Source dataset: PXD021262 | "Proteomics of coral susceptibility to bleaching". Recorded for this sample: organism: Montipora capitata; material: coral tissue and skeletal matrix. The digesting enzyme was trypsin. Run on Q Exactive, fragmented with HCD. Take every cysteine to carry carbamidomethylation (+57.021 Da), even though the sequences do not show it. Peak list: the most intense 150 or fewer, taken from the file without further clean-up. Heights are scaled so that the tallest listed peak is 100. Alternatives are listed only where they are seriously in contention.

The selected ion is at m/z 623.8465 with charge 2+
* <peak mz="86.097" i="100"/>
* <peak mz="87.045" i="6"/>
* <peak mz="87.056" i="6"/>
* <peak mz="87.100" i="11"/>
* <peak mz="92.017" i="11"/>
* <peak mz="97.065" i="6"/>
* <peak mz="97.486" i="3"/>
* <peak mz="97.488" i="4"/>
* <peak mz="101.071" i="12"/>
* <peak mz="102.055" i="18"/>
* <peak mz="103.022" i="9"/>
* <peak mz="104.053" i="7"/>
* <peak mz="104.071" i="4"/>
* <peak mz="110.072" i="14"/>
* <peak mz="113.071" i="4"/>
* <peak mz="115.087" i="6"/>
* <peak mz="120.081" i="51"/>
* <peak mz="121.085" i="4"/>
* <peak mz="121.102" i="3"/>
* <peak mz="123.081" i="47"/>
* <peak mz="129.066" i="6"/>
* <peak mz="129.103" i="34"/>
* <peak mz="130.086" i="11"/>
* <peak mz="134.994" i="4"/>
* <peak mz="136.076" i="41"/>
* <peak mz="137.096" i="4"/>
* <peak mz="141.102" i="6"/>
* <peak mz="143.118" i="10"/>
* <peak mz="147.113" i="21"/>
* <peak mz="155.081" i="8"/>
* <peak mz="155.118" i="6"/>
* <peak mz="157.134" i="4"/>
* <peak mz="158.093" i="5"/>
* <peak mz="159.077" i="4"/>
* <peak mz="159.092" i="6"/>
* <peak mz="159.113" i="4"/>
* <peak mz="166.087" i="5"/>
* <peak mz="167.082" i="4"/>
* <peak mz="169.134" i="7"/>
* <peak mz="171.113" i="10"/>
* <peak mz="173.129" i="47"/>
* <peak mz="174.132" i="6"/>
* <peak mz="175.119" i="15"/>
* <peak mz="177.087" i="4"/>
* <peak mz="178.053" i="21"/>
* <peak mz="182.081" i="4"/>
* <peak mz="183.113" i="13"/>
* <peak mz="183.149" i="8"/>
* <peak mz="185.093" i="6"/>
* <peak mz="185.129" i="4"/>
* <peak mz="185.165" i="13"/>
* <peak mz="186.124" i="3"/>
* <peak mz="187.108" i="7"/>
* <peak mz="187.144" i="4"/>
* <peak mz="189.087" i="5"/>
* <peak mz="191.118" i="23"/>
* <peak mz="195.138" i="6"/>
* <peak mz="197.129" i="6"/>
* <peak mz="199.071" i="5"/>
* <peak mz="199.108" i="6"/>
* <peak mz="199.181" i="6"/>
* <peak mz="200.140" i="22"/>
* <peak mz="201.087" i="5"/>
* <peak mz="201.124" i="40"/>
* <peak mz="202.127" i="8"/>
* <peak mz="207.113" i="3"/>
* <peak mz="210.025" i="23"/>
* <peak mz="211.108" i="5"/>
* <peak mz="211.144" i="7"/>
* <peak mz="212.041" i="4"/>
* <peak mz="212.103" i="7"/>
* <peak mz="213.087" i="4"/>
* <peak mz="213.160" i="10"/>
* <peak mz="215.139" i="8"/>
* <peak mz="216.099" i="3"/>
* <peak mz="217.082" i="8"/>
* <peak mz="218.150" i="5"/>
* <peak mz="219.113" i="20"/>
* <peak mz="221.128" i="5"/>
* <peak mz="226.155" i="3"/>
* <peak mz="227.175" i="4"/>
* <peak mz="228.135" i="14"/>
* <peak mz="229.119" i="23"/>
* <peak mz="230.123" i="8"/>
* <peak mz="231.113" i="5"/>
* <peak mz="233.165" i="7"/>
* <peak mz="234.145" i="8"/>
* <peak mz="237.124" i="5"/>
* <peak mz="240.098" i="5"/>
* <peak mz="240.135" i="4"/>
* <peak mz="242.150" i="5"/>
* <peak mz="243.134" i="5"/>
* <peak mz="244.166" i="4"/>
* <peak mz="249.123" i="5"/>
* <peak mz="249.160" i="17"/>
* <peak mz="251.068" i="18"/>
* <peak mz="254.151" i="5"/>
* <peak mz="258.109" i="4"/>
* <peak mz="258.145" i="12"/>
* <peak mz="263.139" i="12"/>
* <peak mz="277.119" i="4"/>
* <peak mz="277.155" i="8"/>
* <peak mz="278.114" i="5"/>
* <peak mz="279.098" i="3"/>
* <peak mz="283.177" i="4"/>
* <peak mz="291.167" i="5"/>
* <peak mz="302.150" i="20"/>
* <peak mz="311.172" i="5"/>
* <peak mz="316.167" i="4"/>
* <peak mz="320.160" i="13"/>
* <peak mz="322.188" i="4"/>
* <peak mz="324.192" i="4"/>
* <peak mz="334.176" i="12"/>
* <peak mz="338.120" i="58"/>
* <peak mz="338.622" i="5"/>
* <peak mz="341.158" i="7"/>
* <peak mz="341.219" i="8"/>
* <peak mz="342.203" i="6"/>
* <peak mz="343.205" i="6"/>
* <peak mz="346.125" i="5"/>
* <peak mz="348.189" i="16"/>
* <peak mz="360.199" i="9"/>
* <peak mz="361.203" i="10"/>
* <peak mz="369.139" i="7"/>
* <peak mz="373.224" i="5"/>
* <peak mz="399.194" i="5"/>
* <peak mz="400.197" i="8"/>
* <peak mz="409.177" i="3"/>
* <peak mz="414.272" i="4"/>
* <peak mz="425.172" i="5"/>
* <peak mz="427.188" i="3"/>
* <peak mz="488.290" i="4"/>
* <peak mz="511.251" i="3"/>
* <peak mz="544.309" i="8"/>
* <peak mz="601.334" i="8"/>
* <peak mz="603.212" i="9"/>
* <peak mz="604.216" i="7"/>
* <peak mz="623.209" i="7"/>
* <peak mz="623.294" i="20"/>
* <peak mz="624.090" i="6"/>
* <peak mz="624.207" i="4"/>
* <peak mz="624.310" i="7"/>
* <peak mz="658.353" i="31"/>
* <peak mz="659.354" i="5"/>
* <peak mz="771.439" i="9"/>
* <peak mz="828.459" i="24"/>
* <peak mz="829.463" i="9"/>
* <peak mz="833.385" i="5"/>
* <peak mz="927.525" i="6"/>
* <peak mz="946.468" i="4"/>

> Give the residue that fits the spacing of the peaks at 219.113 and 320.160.
The peaks are 101.047 apart, matching threonine (T) with residue mass 101.048.

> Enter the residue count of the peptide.
The peptide is 14 residues long.

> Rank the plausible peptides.
AFTVGIGGPVGSGK
Match probability: 99%

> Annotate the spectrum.
imm(L/I) 86.097, imm(L/I) M+1 87.100, imm(F) 120.081, imm(F) M+1 121.085, y1-H2O 129.103, y1-NH3 130.086, y1 147.113, y2-H2O 186.124, y2-NH3 187.108, a2 191.118, int GGP 212.103, b2 219.113, int GIG 228.135, int TVG-H2O 240.135, int GPV 254.151, int TVG 258.145, y3 291.167, b3-H2O 302.150, int GGPV 311.172, b3 320.160, y4 348.189, y6 544.309, y7 601.334, y8 658.353, y8 M+1 659.354, y9 771.439, y10 828.459, y10 M+1 829.463, y11 927.525

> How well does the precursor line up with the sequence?
Theoretical m/z 623.8431; mass error +5.4 ppm.

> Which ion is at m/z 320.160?
The peak at m/z 320.160 belongs to b3, i.e. the first 3 residues (AFT), charge 1+.

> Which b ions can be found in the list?
b2 and b3.

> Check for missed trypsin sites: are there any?
Zero.